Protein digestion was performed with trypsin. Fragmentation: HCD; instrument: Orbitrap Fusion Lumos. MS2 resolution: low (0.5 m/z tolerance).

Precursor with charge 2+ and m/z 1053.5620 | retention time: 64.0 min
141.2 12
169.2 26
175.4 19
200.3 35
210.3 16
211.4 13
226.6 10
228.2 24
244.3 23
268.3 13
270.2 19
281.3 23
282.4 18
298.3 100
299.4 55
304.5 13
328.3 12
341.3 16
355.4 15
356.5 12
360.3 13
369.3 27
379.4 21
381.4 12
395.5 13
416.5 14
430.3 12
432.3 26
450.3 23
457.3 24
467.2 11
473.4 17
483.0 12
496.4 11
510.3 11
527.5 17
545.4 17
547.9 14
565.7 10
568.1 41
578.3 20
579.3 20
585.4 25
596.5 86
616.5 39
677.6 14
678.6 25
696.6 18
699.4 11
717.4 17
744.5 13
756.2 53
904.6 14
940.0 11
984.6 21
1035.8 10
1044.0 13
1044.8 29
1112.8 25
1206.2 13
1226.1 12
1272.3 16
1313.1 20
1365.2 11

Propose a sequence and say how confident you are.
- QVAPAEPTSIQGPLTALQER - 99%

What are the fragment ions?
b6 = 596.5 | y14 2+ = 756.2 | y5 = 616.5 | a2 = 200.3 | prec-H2O 2+ = 1044.8 | y3 = 432.3 | y10 = 1112.8 | b2 = 228.2 | b3-H2O = 281.3 | b5-NH3 = 450.3 | y9 = 984.6 | b4-NH3 = 379.4 | b6-H2O = 578.3 | y12 = 1313.1 | y1 = 175.4 | y6 = 717.4 | y4 = 545.4 | y4-H2O = 527.5 | b2-H2O = 210.3 | y17 2+ = 904.6 | y2 = 304.5 | y11 = 1226.1 | b5 = 467.2

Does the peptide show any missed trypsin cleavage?
No.

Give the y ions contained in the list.
y1, y2, y3, y4, y5, y6, y9, y10, y11, y12, y14 and y17.

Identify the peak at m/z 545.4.
The annotation at m/z 545.4 is y4, which stands for the last 4 residues (LQER), charge 1+.

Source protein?
Arrestin-C (Arr3, Q9EQP6), residues 81 to 100.